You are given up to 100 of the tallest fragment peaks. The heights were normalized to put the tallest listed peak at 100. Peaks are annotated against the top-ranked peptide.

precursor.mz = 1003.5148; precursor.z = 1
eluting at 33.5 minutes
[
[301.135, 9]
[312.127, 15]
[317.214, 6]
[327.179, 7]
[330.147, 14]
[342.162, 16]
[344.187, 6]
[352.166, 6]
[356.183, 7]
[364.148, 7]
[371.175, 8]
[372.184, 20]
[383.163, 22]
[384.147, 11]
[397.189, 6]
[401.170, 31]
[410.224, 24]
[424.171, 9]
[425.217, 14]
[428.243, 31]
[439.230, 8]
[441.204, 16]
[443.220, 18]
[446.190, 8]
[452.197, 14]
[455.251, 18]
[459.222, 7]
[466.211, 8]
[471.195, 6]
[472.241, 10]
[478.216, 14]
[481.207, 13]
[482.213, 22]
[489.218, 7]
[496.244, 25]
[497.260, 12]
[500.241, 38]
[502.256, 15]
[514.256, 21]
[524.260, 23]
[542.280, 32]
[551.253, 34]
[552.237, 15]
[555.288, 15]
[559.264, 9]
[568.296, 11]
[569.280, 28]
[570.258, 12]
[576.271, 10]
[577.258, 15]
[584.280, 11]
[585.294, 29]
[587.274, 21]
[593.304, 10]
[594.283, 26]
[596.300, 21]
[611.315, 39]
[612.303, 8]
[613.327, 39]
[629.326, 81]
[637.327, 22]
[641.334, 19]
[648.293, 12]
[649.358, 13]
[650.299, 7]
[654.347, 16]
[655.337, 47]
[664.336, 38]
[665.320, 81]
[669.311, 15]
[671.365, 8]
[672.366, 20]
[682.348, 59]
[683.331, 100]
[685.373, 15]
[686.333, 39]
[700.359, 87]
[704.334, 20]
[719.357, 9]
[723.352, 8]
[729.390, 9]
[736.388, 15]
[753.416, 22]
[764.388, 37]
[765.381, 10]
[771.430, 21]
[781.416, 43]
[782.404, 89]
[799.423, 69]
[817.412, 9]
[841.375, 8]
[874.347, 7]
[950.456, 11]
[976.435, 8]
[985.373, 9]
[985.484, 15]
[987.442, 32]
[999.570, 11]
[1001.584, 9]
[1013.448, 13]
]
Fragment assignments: {"576.271": "y5", "704.334": "y6", "817.412": "y7", "428.243": "b4", "542.280": "b5", "629.326": "b6", "700.359": "b7", "799.423": "b8", "559.264": "y5-NH3", "686.333": "y6-H2O", "410.224": "b4-H2O", "524.260": "b5-H2O", "611.315": "b6-H2O", "612.303": "b6-NH3", "682.348": "b7-H2O", "683.331": "b7-NH3", "781.416": "b8-H2O", "782.404": "b8-NH3", "672.366": "a7", "771.430": "a8", "985.484": "precursor-H2O", "356.183": "int. IQN", "372.184": "int. NSAV", "401.170": "int. QNSA", "443.220": "int. IQNS", "455.251": "int. VIQN"}
Possible identities:
* SVIQNSAVW (0.99)
Backbone bonds with an ion: 7 of 8; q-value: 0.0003; Order taken from the database: S1-V2

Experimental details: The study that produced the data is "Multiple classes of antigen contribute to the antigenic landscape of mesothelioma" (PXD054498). Species sampled: Homo sapiens. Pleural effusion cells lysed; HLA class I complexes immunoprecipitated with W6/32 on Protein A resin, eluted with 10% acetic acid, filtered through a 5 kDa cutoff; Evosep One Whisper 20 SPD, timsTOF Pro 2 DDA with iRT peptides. Recorded for this sample: material: pleural effusion cells; clinical group: epithelioid malignant pleural mesothelioma; extract: HLA class I peptides (W6/32 immunoprecipitation). Was there a digestion step? No, the peptides were measured without protease treatment. Spectra were acquired on Bruker Daltonics timsTOF series.